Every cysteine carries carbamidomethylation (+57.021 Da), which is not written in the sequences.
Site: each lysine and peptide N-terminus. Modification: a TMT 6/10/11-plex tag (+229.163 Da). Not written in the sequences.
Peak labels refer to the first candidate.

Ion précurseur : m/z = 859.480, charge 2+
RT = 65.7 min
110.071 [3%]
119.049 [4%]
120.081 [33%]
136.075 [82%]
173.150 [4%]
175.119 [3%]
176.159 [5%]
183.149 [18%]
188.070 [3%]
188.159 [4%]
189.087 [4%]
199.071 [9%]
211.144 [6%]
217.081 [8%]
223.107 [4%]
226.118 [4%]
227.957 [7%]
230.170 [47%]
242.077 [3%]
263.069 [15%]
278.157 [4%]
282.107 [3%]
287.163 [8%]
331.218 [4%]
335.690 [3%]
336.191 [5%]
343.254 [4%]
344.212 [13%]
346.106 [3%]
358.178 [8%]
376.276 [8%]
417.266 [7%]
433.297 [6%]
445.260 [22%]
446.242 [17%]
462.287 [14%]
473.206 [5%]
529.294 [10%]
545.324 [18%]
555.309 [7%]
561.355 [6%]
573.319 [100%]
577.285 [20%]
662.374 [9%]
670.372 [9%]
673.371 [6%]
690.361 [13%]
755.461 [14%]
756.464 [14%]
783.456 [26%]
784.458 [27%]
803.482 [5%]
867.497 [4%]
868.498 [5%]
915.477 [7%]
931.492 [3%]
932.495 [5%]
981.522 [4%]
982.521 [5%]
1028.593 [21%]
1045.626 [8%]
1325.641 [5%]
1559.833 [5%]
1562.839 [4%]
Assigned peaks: {"376.28": "y1 +K", "433.30": "y2 +G", "561.36": "y3 +Q", "803.48": "y5 +IE", "1028.59": "y7 +PQ", "331.22": "b1 +T", "446.24": "b2 +D", "577.29": "b3 +M", "915.48": "b6 +LPQ", "673.37": "y4-17", "230.17": "cleaved tag"}
Top hit: TDMLPQIEQGK
Probability correct: 99%
Modified residues: only the fixed ones | Formula: C69[13C]8H130N16[15N]2O23S | Neutral mass: 1716.945 Da

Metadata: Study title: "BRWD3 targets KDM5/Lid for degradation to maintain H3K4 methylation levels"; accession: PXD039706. The sample was sourced from Drosophila melanogaster. Recorded for this sample: material: embryos; time: 18-24 h after egg laying; extract: anti-HA immunoprecipitation; mixed conditions: BRWD3-HA IP and Oregon-R control IP, 3 replicates each. Digestion enzyme: trypsin. Data were collected with HCD fragmentation on Orbitrap Fusion.